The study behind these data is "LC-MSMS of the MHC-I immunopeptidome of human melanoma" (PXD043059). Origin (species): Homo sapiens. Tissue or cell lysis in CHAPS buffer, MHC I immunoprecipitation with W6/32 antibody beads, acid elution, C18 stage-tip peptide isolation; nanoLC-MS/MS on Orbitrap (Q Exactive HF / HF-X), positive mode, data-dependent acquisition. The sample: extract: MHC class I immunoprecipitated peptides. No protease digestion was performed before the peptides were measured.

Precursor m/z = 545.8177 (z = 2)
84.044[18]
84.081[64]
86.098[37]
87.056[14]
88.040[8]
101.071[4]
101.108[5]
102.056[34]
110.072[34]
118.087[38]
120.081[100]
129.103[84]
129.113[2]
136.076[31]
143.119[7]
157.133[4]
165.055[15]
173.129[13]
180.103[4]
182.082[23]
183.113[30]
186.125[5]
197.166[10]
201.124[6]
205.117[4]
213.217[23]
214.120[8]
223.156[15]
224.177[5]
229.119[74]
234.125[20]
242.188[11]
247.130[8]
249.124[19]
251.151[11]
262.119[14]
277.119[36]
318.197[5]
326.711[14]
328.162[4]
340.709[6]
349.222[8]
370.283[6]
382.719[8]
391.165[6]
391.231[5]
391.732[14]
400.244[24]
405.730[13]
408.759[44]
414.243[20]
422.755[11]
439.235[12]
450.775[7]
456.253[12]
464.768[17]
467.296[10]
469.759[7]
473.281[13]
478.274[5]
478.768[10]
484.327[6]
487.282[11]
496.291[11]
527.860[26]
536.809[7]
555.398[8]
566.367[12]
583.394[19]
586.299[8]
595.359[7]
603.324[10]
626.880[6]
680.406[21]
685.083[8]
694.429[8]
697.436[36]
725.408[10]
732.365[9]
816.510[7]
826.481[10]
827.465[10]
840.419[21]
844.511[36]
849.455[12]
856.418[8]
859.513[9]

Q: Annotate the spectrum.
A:
y1 118.09
y2 247.13
y7 849.46
b2 242.19
b3 370.28
b4 484.33
b5 583.39
b6 697.44
b6²⁺ 349.22
b7 844.51
b7²⁺ 422.76
b8²⁺ 487.28
y2-H2O 229.12
b2-H2O 224.18
b4-NH3 467.30
b5-NH3 566.37
b6-NH3 680.41
b6-NH3²⁺ 340.71
b7-NH3²⁺ 414.24
b8-H2O²⁺ 478.27
b8-NH3²⁺ 478.77
a1 101.11
a5 555.40
a7 816.51
precursor-H2O²⁺ 536.81
int NVN 328.16
int NFE 391.17
Imm-E-H2O 84.04
Imm-K-NH3 84.08
Imm-L/I 86.10
Imm-N 87.06
Imm-E 102.06
Imm-F 120.08

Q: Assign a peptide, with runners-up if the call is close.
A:
1) KLKNVNFEV - 99%